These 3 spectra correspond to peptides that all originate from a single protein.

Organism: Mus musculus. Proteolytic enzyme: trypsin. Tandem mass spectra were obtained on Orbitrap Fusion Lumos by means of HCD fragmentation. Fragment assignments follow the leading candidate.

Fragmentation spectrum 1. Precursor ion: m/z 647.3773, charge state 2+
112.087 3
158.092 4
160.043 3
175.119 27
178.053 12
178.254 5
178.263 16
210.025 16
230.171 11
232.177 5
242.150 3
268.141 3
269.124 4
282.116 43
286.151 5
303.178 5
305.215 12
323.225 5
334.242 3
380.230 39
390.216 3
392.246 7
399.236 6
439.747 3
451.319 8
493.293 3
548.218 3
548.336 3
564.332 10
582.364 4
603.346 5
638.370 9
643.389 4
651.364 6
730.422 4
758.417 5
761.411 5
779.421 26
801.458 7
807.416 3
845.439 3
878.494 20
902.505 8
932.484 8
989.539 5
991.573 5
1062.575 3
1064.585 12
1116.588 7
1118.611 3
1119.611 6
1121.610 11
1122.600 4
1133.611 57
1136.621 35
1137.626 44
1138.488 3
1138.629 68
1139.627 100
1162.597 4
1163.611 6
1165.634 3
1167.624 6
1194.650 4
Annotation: 175.12 = y1+ +R, 303.18 = y2+ +Q, 643.39 = y5+ +QVL, 730.42 = y6+ +S, 801.46 = y7+ +A, 902.51 = y8+ +T, 392.25 = b1+ +(tmtpro)-S, 493.29 = b2+ +T, 564.33 = b3+ +A, 651.36 = b4+ +S, 779.42 = b5+ +Q, 878.49 = b6+ +V, 991.57 = b7+ +L, 158.09 = y1-NH3+, 286.15 = y2-NH3+, 399.24 = y3-NH3+, 761.41 = b5-H2O+, 638.37 = prec-H2O++, 112.09 = imm. R-NH3, 305.22 = intact tag
Candidates, best first:
#1 (tmtpro)-STASQVLQR: 0.99

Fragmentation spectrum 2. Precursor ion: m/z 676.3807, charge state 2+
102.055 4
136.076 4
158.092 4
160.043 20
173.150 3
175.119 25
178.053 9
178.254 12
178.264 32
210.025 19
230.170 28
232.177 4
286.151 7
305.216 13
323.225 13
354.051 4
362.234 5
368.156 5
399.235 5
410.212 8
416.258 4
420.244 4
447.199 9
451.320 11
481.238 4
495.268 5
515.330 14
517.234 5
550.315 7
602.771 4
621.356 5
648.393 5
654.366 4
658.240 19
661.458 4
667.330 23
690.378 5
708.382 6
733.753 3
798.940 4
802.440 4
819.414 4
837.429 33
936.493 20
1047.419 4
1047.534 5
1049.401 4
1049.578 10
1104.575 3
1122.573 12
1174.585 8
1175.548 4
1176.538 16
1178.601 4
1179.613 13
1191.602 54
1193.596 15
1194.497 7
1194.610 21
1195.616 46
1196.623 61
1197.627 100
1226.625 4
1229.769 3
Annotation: 175.12 = y1+ +R, 416.26 = y3+ +LQ, 515.33 = y4+ +V, 802.44 = y7+ +ASQ(deam), 362.23 = b1+ +(tmtpro)-G, 550.32 = b3+ +ST, 621.36 = b4+ +A, 708.38 = b5+ +S, 837.43 = b6+ +Q(deam), 936.49 = b7+ +V, 1049.58 = b8+ +L, 158.09 = y1-NH3+, 286.15 = y2-NH3+, 399.24 = y3-NH3+, 690.38 = b5-H2O+, 819.41 = b6-H2O+, 305.22 = intact tag
Candidates, best first:
#1 (tmtpro)-GSTASQ(deam)VLQR: 0.99

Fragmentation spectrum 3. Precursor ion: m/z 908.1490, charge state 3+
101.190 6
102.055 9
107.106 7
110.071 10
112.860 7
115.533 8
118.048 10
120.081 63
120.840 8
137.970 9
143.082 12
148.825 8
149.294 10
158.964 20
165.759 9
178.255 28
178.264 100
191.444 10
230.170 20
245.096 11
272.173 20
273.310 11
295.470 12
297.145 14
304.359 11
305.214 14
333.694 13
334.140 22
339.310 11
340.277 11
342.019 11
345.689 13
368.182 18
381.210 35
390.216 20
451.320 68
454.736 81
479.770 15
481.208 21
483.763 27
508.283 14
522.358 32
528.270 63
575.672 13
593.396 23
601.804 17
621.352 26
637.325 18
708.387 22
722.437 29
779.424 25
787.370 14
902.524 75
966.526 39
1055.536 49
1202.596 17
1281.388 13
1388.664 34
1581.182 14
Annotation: 451.32 = y1+ +K(tmtpro), 522.36 = y2+ +A, 593.40 = y3+ +A, 722.44 = y4+ +E, 966.53 = y6+ +PM(ox), 483.76 = y6++, 621.35 = b4+, 708.39 = b5+ +S, 779.42 = b6+ +A, 1055.54 = b8+ +EF, 1202.60 = b9+ +F, 1388.66 = b11+ +AD, 902.52 = y6-CH4SO+, 334.14 = internal-FAD, 481.21 = internal-FFAD, 102.06 = imm. E, 120.08 = imm. F, 305.21 = intact tag
Candidates, best first:
#1 (tmtpro)-ASSASAEFFADIALAPM(ox)EAAK(tmtpro): 0.90
#2 (tmtpro)-ASSASAEFFADIALAP(ox)MEAAK(tmtpro): 0.10

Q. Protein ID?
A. Solute carrier family 25 member 3 (Slc25a3, Q8VEM8).

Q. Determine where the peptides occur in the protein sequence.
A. ASSASAEFFADIALAPMEAAK (162-182), GSTASQVLQR (291-300), STASQVLQR (292-300).

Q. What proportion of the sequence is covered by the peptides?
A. Coverage 9% (31/357 residues).